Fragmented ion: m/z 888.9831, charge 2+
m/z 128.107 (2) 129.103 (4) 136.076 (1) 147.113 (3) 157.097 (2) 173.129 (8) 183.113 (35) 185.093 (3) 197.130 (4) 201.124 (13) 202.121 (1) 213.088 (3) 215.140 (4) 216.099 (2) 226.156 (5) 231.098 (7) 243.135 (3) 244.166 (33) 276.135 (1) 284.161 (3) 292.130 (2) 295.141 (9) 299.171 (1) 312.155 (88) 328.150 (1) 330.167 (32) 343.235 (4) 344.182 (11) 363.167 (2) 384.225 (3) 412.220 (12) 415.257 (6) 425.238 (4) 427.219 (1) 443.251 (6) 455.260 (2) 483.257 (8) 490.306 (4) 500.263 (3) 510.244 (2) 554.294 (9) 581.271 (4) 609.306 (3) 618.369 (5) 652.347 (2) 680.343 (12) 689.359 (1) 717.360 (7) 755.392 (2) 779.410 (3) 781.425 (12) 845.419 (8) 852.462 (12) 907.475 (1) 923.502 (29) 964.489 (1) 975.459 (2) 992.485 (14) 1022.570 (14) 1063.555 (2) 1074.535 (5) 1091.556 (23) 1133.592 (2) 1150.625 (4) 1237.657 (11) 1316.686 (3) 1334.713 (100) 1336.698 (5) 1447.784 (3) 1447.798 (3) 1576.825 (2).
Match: VTELPSQVAAYQFVPK, secure, 99%
PTMs: none
Matched intensity: 80%
Bonds covered: 14 of 15
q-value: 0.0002
Observed mass: 1775.952 Da
Order taken from the database: V1-T2
Annotation: 1334.713 y12, 312.155 b3-H2O, 183.113 b2-H2O, 244.166 y2, 330.167 b3, 923.502 y8, 1022.570 y9, 201.124 b2, 852.462 y7, 781.425 y6, 412.220 int. PSQV, 1237.657 y11, 344.182 int. TEL, 554.294 int. PSQVAA, 483.257 int. PSQVA, 173.129 a2, 231.098 int. TE, 415.257 a4, 443.251 b4, 618.369 y5, 226.156 y2-H2O, 1150.625 y10, 197.130 int. VP, 490.306 y4, 343.235 y3, 215.140 int. EL-CO, 425.238 b4-H2O, 129.103 y1-H2O, 213.088 int. TE-H2O, 243.135 int. EL, 1447.798 y13, 147.113 y1, 185.093 int. PS, 292.130 int. YQ, 216.099 int. SQ, 363.167 int. AYQ, 1133.592 y10-NH3, 755.392 b7, 157.097 int. PS-CO, 427.219 int. ELPS, 276.135 int. QF, 299.171 int. QVA, 136.076 immonium Y

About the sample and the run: The origin of the sample is Verticillium dahliae JR2. Sample details: strain: JR2; material: mycelium; medium: potato dextrose medium; time: 72 h growth; extract: GFP-Trap affinity pull-down. enzyme=trypsin. The spectra were recorded on Q Exactive HF. Multiply charged fragments may be listed at their singly charged m/z, since the data were charge-deconvoluted.